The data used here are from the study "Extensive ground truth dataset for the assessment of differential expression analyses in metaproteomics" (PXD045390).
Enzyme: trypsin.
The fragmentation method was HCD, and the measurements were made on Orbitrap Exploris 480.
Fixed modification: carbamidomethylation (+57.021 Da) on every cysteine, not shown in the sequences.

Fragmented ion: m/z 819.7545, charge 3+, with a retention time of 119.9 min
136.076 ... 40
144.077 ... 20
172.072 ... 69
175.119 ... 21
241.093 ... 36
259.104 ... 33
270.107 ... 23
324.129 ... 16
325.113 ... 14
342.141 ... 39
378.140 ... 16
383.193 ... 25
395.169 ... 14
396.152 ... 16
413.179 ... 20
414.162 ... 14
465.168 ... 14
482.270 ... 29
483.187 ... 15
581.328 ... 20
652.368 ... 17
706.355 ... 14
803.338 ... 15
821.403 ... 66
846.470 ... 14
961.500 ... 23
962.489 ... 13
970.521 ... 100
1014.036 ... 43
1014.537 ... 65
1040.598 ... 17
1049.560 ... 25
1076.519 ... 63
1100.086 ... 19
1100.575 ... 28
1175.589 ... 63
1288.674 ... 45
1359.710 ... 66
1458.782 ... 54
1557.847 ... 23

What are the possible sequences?
NGSTASPGDIVVALVDDEEATLKR, very high, 99%

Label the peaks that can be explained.
- y1, 175.119
- y7, 846.470
- y8, 961.500
- y9, 1076.519
- y10, 1175.589
- y11, 1288.674
- y12, 1359.710
- y13, 1458.782
- y14, 1557.847
- y18++, 970.521
- y19++, 1014.036
- y20++, 1049.560
- y21++, 1100.086
- b2, 172.072
- b3, 259.104
- b3-H2O, 241.093
- b4-H2O, 342.141
- b5-H2O, 413.179
- b5-NH3, 414.162
- a2, 144.077
- PGD internal, 270.107
- PGDI internal, 383.193
- PGDIVV internal, 581.328
- y19++ isotope, 1014.537

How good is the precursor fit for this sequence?
m/z calculated: 819.7538. Resulting error: +0.9 ppm.

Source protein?
LexA repressor (lexA, Q1MH39, Rhizobium johnstonii), residues 175 to 198; the same sequence is also encoded elsewhere (other genes: 1).